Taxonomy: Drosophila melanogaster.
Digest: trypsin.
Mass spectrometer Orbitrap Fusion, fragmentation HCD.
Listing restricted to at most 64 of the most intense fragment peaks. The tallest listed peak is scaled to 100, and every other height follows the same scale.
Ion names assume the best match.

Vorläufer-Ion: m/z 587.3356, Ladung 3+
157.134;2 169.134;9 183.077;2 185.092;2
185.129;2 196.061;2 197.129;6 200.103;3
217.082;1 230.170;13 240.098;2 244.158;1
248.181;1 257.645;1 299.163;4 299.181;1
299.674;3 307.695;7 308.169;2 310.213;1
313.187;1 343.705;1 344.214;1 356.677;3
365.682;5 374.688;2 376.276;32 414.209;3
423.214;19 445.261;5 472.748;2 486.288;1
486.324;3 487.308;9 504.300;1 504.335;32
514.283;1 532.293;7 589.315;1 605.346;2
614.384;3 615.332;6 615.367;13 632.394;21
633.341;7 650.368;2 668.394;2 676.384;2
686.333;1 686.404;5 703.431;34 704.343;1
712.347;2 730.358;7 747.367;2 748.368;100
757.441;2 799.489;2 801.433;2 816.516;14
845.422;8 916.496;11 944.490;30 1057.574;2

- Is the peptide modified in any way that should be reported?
  Yes: a TMT 6/10/11-plex tag on the N-terminus and a TMT 6/10/11-plex tag on K13.

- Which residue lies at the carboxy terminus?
  K (lysine).

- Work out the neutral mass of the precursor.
  Mass (neutral) 1758.985 Da, computed as (m/z − 1.00728) × 3.

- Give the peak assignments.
  y1 = 376.276; y2 = 504.335; y3 = 632.394; y4 = 703.431; y5 = 816.516; b2 = 344.214; b3 = 445.261; b4 = 532.293; b5 = 633.341; b6 = 748.368; b7 = 845.422; b8 = 944.490; b9 = 1057.574; y2-H2O = 486.324; y2-NH3 = 487.308; y2-NH3++ = 244.158; y3-H2O = 614.384; y3-NH3 = 615.367; y4-NH3 = 686.404; y4-NH3++ = 343.705; y5-NH3 = 799.489; b4-H2O = 514.283; b5-H2O = 615.332; b6-H2O = 730.358; a4 = 504.300; a5 = 605.346; a8 = 916.496; internal IA-CO = 157.134; internal PV-CO = 169.134; internal IA = 185.129; internal PV = 197.129; internal AQ = 200.103; internal TD = 217.082; internal PVI = 310.213; internal IAQ = 313.187; intact tag = 230.170

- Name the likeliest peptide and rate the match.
  [TMT6plex]-GGTSTDPVIAQQK[TMT6plex] (99%)

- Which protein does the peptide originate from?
  ADP-ribosylation factor GTPase activating protein 3, isoform H (ArfGAP3, A8JNX0), residues 440 to 452.